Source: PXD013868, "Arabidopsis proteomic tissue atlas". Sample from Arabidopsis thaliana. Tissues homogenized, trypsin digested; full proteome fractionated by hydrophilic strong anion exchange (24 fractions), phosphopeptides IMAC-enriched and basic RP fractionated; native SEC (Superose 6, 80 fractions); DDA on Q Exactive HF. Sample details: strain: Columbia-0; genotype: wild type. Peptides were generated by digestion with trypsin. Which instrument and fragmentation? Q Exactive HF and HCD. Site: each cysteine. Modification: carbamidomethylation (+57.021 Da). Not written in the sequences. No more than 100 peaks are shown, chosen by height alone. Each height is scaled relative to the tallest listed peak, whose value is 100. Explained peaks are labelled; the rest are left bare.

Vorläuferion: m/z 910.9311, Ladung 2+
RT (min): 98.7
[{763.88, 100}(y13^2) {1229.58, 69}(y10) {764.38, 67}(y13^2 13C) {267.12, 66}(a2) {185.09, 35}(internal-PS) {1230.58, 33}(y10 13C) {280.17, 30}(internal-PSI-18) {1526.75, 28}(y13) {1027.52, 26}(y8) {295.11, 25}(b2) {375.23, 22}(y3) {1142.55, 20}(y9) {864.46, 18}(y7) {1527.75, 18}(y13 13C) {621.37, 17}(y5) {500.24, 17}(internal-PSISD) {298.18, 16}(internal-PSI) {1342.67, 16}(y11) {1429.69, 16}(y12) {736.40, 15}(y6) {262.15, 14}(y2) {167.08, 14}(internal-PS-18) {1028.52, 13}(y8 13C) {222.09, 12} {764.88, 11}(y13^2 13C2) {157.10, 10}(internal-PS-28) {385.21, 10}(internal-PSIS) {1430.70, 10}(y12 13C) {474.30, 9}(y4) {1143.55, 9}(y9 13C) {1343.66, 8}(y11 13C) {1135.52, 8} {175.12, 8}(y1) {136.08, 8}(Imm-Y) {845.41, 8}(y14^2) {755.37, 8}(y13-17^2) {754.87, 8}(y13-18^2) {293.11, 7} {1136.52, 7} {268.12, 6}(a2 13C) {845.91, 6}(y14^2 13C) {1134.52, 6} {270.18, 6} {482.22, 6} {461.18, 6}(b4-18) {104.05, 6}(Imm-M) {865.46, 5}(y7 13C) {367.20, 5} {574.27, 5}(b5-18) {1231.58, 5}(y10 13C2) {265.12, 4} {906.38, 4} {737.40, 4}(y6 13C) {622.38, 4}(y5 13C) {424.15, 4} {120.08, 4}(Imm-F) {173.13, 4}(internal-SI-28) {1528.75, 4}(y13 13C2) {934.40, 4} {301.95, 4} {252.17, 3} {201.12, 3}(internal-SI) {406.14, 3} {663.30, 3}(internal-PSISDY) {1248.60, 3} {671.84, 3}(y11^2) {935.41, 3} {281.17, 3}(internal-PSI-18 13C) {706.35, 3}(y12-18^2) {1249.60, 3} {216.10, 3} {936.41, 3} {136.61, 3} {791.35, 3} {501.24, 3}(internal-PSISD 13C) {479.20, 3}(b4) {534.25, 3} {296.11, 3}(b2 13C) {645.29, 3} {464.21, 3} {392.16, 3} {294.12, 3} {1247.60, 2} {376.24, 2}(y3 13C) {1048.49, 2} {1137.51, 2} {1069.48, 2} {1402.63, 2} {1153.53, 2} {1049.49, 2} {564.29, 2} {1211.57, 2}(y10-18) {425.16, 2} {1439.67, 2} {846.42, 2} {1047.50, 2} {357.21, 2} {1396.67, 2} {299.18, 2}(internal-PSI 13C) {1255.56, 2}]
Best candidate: MYPSISDYQDFVLSR (confidence 0.99)
Modified residues: none
Elemental formula: C82H121N19O26S
Cleavages seen: 14 of 14
Protein's organism: Arabidopsis thaliana
Neutral mass: 1819.848 Da
Residues whose order the peaks leave open: none
Likely also present: EYMFLSIDDAVQACR/2 at m/z 909.41, with 293.11 b2, 424.15 b3, 534.25 y4, 934.40 y8, 1047.50 y9, 1134.52 y10, 1247.60 y11